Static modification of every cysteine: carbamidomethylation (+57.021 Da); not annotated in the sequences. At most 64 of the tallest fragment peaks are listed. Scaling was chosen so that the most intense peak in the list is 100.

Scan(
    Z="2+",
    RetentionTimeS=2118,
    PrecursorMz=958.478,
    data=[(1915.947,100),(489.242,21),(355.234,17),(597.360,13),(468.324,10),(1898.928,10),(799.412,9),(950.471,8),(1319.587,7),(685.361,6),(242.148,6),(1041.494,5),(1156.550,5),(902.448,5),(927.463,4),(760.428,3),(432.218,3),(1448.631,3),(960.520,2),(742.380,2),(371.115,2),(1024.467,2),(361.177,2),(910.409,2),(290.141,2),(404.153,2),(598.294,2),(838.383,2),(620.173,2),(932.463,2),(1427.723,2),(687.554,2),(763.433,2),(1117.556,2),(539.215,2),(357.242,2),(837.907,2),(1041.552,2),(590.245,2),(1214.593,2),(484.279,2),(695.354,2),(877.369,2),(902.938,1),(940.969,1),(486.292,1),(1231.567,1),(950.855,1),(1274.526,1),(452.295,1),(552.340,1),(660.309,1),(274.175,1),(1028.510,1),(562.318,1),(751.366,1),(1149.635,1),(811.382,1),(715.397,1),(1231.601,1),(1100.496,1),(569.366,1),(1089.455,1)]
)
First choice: IQILEYDNQGGPVGAADR - firm, 99%
Modified residues: none
Molecular formula: C82H130N24O29
Explained intensity: 75%
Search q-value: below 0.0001
Neutral mass: 1914.941 Da
Order not fixed by the main ion series: I1-Q2, P12-V13, D17-R18
Identified fragments: 290.141: y(2) | 361.177: y(3) | 432.218: y(4) | 489.242: y(5) | 685.361: y(7) | 742.380: y(8) | 799.412: y(9) | 927.463: y(10) | 1041.494: y(11) | 1156.550: y(12) | 1319.587: y(13) | 660.309: y(13)^2 | 1448.631: y(14) | 837.907: y(16)^2 | 242.148: b(2) | 355.234: b(3) | 468.324: b(4) | 597.360: b(5) | 760.428: b(6) | 1117.556: b(9) | 1231.601: b(11) | 1427.723: b(13) | 1024.467: y(11)-17 | 569.366: a(5) | 1915.947: precursor | 484.279: int(QILE)

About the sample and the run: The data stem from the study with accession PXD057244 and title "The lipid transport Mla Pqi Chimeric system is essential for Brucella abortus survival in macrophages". The biological source of the sample is Brucella abortus. Recorded for this sample: material: cell lysate; extract: Strep-tag affinity pull-down of MpcA (MagStrep XT beads). Peptides were generated by digestion with trypsin. MS instrument: timsTOF Pro.